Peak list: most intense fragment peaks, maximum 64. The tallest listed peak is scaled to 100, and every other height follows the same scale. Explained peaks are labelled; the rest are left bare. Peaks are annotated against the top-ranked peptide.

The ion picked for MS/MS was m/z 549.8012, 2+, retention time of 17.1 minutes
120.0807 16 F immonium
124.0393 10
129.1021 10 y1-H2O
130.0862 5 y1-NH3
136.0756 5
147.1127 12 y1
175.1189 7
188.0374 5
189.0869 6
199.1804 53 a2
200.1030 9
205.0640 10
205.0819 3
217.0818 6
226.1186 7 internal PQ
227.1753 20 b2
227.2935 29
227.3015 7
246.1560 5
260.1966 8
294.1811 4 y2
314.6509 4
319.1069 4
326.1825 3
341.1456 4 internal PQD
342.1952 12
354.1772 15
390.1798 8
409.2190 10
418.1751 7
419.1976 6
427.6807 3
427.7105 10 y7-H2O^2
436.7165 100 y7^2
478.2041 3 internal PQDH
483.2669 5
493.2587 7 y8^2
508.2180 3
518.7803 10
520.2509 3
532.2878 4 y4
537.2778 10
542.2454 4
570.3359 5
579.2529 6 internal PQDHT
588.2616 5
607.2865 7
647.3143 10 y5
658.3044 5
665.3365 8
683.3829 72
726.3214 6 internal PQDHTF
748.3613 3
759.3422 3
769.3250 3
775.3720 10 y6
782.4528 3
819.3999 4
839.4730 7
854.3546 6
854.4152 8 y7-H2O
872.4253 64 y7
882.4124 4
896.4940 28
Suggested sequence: ILPQDHTFK
Confidence: firm
Modified residues: none | Theoretical neutral mass: 1097.5869 Da | Bonds covered: 7 of 8 | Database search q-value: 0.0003 | Precursor neutral mass: 1097.588 Da | Order not shown by the fragments: H6-T7

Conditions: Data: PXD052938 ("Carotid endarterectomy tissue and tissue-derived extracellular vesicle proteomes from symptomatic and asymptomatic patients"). The biological material was derived from Homo sapiens. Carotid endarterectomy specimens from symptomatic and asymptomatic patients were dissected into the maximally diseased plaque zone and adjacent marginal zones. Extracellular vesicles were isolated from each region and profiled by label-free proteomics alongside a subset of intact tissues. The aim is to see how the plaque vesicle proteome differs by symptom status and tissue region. Digested with trypsin. Acquisition details: instrument Orbitrap Exploris 480, fragmentation HCD.